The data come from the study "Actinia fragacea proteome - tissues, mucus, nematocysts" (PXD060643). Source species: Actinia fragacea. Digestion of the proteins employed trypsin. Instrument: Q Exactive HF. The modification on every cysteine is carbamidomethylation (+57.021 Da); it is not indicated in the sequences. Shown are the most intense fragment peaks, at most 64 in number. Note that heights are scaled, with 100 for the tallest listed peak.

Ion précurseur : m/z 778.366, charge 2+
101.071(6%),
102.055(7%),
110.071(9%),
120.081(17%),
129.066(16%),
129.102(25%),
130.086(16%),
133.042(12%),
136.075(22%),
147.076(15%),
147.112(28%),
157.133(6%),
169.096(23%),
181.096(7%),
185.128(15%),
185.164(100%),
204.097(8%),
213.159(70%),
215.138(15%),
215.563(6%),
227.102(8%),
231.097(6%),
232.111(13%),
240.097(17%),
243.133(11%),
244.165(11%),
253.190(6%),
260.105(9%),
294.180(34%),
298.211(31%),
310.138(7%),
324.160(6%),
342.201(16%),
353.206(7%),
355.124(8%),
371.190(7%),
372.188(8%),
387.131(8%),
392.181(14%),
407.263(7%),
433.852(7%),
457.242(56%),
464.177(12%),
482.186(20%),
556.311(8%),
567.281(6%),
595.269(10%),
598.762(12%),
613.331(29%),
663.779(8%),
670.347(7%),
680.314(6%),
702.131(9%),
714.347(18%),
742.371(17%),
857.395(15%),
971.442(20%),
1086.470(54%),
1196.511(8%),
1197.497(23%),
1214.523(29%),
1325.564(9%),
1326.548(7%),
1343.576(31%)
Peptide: VLEQDNDEGVYFK
Conf.: 0.99
PTMs: none; Formula: C69H102N16O25; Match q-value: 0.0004; Specificity: one end was not made by the enzyme
Annotation:
m/z 101.071: Imm-Q
m/z 102.055: Imm-E
m/z 120.081: Imm-F
m/z 129.102: y1-H2O
m/z 130.086: y1-NH3
m/z 136.075: Imm-Y
m/z 147.112: y1
m/z 185.164: a2
m/z 213.159: b2
m/z 215.138: internal LE-CO
m/z 243.133: internal LE
m/z 294.180: y2
m/z 342.201: b3
m/z 371.190: internal LEQ
m/z 457.242: y3
m/z 556.311: y4
m/z 598.762: y10-H2O 2+
m/z 613.331: y5
m/z 663.779: y11-NH3 2+
m/z 742.371: y6
m/z 857.395: y7
m/z 971.442: y8
m/z 1086.470: y9
m/z 1196.511: y10-H2O
m/z 1197.497: y10-NH3
m/z 1214.523: y10
m/z 1325.564: y11-H2O
m/z 1326.548: y11-NH3
m/z 1343.576: y11